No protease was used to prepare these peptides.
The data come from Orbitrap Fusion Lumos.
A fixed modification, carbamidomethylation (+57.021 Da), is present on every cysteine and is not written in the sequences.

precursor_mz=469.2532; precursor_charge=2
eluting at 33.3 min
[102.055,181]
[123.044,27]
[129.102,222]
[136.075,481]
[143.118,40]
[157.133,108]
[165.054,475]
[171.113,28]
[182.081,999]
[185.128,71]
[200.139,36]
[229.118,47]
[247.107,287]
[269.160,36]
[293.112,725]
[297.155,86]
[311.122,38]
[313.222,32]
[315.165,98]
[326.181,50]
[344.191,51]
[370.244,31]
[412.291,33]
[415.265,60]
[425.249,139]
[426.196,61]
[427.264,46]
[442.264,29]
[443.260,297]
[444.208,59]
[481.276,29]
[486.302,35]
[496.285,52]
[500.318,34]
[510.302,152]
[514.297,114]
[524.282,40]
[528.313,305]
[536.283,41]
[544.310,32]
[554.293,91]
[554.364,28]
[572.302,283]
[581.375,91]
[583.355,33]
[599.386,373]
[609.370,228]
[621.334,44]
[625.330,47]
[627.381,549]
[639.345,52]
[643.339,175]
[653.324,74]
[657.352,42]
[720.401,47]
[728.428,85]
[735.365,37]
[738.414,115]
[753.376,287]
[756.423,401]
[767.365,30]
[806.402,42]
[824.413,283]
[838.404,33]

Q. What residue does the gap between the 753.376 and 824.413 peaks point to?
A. The spacing of 71.037 matches alanine (A), whose residue mass is 71.037.

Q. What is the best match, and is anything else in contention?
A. LAKGGTVEY, 0.99

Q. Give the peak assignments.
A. 182.08 [y1], 293.11 [y2-H2O], 627.38 [b7], 136.08 [imm. Y], 756.42 [b8], 599.39 [a7], 528.31 [b6], 753.38 [y7], 824.41 [y8], 609.37 [b7-H2O], 102.06 [imm. E], 510.30 [b6-H2O], 738.41 [b8-H2O], 157.13 [a2], 315.17 [GGTV internal], 728.43 [a8], 185.13 [b2], 344.19 [KGGT internal], 229.12 [VE internal], 427.26 [b5], 806.40 [y8-H2O], 311.12 [y2], 735.37 [y7-H2O], 200.14 [AK internal], 500.32 [a6], 313.22 [b3], 370.24 [b4]